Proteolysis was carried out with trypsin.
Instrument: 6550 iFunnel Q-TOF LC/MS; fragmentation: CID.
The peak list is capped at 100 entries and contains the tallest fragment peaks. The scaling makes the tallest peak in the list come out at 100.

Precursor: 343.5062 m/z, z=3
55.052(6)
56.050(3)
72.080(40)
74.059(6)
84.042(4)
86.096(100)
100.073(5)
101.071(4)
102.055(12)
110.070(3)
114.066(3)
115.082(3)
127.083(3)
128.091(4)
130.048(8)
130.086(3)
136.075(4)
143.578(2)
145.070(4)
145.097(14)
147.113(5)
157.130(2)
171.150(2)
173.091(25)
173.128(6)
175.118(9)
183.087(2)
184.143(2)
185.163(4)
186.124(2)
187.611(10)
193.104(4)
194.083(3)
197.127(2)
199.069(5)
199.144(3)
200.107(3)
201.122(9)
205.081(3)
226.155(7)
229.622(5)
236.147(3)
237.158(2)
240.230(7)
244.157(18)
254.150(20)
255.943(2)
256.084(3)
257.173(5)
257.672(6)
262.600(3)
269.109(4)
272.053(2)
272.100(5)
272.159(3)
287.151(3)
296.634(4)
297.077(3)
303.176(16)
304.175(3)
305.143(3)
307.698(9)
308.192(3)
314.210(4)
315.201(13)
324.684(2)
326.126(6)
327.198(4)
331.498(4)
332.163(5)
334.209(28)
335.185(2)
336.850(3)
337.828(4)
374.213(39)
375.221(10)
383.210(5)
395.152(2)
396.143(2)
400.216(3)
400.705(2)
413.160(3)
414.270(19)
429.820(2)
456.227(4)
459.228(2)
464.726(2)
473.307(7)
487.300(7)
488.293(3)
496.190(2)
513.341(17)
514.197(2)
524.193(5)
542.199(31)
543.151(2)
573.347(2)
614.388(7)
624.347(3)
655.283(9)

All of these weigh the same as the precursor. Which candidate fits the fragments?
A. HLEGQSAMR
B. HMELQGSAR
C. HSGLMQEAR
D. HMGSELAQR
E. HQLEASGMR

HMGSELAQR, listed as D.

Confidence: 0.90
Peak identities:
  86.096 imm. L/I
  101.071 imm. Q
  102.055 imm. E
  110.070 imm. H
  143.578 y2-NH3²⁺
  175.118 y1
  187.611 y3²⁺
  244.157 y4²⁺
  262.600 b5-H2O²⁺
  269.109 b2
  303.176 y2
  326.126 b3
  337.828 p-NH3³⁺
  374.213 y3
  395.152 b4-H2O
  413.160 b4
  487.300 y4
  524.193 b5-H2O
  542.199 b5
  655.283 b6